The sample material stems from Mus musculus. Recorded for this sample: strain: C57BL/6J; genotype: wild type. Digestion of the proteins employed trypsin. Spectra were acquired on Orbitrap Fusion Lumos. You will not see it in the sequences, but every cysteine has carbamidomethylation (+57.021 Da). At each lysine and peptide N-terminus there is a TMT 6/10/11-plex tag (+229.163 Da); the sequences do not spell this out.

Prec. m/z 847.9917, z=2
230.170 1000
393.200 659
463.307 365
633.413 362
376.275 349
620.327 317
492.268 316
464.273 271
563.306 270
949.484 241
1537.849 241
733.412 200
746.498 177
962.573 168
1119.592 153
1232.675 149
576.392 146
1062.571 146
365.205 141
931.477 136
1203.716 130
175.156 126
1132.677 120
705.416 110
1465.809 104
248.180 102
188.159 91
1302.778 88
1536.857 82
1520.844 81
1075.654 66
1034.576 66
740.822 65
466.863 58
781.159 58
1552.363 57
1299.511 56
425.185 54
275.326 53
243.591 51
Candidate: M(diox)VAGLDTIGLSK
Probability correct: 90%
Chemical formula: C68[13C]8H133N15[15N]2O23S
Theoretical neutral mass: 1693.9690 Da
Precursor mass error: -0.1 ppm
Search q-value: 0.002
Measured neutral mass: 1693.969 Da
Annotation:
230.170: tag ion
393.200: b1
463.307: y2
633.413: y4
376.275: y1
620.327: b4
492.268: b2
464.273: a2
563.306: b3
949.484: b7
733.412: b5
746.498: y5
962.573: y7
1119.592: b9
1232.675: b10
576.392: y3
1062.571: b8
365.205: a1
931.477: b7-H2O
1203.716: y10
1132.677: y9
705.416: a5
1302.778: y11
1075.654: y8
1034.576: a8